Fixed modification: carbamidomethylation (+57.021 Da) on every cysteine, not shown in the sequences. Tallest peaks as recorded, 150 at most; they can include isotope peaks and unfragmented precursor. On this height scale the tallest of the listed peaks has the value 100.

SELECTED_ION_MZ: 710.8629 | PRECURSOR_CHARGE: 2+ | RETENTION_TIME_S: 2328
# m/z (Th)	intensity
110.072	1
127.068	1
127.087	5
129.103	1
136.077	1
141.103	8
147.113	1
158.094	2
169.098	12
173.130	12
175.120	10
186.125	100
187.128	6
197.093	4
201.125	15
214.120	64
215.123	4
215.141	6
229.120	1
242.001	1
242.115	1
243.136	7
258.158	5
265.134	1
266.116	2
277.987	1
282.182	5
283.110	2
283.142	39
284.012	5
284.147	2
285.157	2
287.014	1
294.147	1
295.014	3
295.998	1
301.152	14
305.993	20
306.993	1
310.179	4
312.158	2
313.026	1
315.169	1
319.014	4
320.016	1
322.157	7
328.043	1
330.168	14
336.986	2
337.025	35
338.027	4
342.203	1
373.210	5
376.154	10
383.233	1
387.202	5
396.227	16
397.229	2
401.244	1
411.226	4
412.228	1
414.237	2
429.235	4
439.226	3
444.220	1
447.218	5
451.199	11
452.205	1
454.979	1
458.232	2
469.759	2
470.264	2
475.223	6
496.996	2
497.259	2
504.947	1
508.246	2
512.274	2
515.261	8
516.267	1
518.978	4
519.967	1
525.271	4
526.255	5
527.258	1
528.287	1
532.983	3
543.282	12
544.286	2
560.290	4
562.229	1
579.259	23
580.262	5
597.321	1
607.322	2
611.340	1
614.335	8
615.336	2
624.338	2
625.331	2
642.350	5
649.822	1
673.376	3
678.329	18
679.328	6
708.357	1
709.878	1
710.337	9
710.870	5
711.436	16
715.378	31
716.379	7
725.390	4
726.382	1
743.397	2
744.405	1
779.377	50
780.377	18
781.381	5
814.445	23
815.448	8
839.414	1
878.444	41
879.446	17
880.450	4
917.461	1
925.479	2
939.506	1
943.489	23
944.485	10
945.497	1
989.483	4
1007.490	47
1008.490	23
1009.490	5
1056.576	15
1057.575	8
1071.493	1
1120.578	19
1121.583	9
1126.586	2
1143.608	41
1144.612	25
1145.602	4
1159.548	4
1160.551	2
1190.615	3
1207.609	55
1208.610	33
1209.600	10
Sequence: NVSLEVTVQEM[Oxidation]R
Conf.: 99%
Elemental formula: C58H101N17O22S
Theoretical neutral mass: 1419.7028 Da
Protein: PiggyBac transposable element-derived protein 1 (PGBD1, Q96JS3)
Organism: Homo sapiens
Order taken from the database: N1-V2
Labelled peaks: 158.09: y(1)-NH3, 173.13: int(SL-CO), 175.12: y(1), 186.13: a(2), 187.13: a(2) isotope, 197.09: b(2)-NH3, 201.13: int(SL), 214.12: b(2), 215.12: b(2) isotope, 215.14: int(LE-CO), 229.12: int(EV), 243.14: int(LE), 258.16: y(2)-CH4SO, 283.14: b(3)-H2O, 284.15: b(3)-H2O isotope, 301.15: b(3), 312.16: int(SLE-H2O), 322.16: y(2), 330.17: int(SLE), 342.20: int(LEV), 387.20: y(3)-CH4SO, 396.23: b(4)-H2O, 397.23: b(4)-H2O isotope, 414.24: b(4), 429.24: int(VSLE), 451.20: y(3), 452.21: y(3) isotope, 515.26: y(4)-CH4SO, 516.27: y(4)-CH4SO isotope, 525.27: b(5)-H2O, 526.26: b(5)-NH3, 527.26: b(5)-NH3 isotope, 543.28: b(5), 544.29: b(5) isotope, 562.23: y(4)-NH3, 579.26: y(4), 580.26: y(4) isotope, 624.34: b(6)-H2O, 642.35: b(6), 678.33: y(5), 679.33: y(5) isotope, 715.38: y(6)-CH4SO, 716.38: y(6)-CH4SO isotope, 725.39: b(7)-H2O, 743.40: b(7), 744.41: b(7) isotope, 779.38: y(6), 780.38: y(6) isotope, 781.38: y(6) 2nd isotope, 814.45: y(7)-CH4SO, 815.45: y(7)-CH4SO isotope, 878.44: y(7), 879.45: y(7) isotope, 880.45: y(7) 2nd isotope, 943.49: y(8)-CH4SO, 944.49: y(8)-CH4SO isotope, 945.50: y(8)-CH4SO 2nd isotope, 989.48: y(8)-H2O, 1007.49: y(8), 1008.49: y(8) isotope, 1009.49: y(8) 2nd isotope, 1056.58: y(9)-CH4SO, 1057.58: y(9)-CH4SO isotope, 1120.58: y(9), 1121.58: y(9) isotope, 1143.61: y(10)-CH4SO, 1144.61: y(10)-CH4SO isotope, 1207.61: y(10), 1208.61: y(10) isotope

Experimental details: The sample was sourced from Homo sapiens. The protease used was trypsin. MS/MS fragmentation: HCD.